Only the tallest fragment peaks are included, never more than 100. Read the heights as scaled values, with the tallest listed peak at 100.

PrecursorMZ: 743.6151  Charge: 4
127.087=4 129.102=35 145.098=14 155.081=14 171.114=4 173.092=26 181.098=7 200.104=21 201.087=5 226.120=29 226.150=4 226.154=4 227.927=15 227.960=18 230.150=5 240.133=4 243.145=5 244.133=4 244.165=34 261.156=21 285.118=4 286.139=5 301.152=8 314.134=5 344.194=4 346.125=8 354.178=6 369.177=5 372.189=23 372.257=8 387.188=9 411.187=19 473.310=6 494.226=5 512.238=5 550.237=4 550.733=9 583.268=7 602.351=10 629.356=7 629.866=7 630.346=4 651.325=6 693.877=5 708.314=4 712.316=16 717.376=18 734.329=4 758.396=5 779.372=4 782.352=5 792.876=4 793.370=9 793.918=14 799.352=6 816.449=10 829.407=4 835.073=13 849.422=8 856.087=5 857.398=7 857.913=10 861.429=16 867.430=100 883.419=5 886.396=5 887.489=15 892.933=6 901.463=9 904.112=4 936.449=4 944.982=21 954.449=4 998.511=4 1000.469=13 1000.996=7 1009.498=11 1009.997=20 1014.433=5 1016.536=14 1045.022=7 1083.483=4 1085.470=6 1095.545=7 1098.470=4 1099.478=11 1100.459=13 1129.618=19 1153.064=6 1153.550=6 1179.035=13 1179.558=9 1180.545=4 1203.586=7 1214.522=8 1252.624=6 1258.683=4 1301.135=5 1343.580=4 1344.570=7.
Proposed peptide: ATAQPPTDTAESSQAEEKLEAVDETKPK
Probability correct: 0.99
Lower-ranked matches: none
Modified residues: none
Intensity explained: 65%
Stretches of unproven order: A1-T2, S13-Q14, P27-K28
Labelled peaks: y2 (244.165), y3 (372.257), y4 (473.310), y5 (602.351), y6 (717.376), y7 (816.449), y8 (887.489), y9 (1016.536), y10 (1129.618), y11^2 (629.356), y12^2 (693.877), y13^2 (758.396), y14^2 (793.918), y16^2 (901.463), y17^2 (944.982), y18^2 (1009.498), y19^2 (1045.022), y20^2 (1095.545), y21^2 (1153.064), y22^2 (1203.586), y23^3 (835.073), y24^3 (867.430), b2 (173.092), b3 (244.133), b4 (372.189), b9 (883.419), b10 (954.449), b11 (1083.483), y1-18 (129.102), y2-18 (226.154), y9-18 (998.511), y15-17^2 (849.422), y18-17^2 (1000.996), b2-18 (155.081), b3-18 (226.120), b4-18 (354.178), b10-18 (936.449), a2 (145.098), a4 (344.194), internal AV (171.114), internal AQ (200.104), internal AE (201.087), internal TK (230.150), internal AVD (286.139), internal TAQ (301.152), internal PTD (314.134), internal DET (346.125), internal EEK-18 (369.177), internal EEK (387.188), internal PPTD (411.187), internal PPTDT (512.238), y18^2 iso1 (1009.997)

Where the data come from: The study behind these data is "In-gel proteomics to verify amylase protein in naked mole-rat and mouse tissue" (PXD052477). Species listed for the study: Mus musculus and Heterocephalus glaber. Sample details: extract: in-gel tryptic digest. The proteins had been digested by trypsin. For these measurements the instrument was Orbitrap Exploris 480 and fragmentation was done by HCD.